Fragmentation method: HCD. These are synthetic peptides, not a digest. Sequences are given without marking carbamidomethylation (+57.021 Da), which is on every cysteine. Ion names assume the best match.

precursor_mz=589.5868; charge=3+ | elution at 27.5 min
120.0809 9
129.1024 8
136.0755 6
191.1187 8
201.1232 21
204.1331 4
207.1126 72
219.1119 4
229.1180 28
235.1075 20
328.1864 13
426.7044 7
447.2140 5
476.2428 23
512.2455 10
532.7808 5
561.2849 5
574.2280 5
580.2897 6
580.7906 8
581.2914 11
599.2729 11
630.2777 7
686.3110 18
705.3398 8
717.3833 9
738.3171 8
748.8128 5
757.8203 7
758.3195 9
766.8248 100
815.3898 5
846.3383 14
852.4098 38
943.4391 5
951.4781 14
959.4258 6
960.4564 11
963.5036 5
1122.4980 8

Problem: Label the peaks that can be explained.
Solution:
  512.2455 y4
  599.2729 y5
  686.3110 y6
  846.3383 y7
  959.4258 y8
  1122.4980 y9
  630.2777 y10++
  738.3171 y12++
  766.8248 y13++
  235.1075 b2
  757.8203 y13-H2O++
  758.3195 y13-NH3++
  207.1126 a2
  120.0809 F immonium
  136.0755 Y immonium

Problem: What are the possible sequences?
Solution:
- SFGSEHYLCSSSSYR | 0.99

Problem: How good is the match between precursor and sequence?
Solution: That is an error of +1.1 ppm, since the calculated m/z is 589.5861.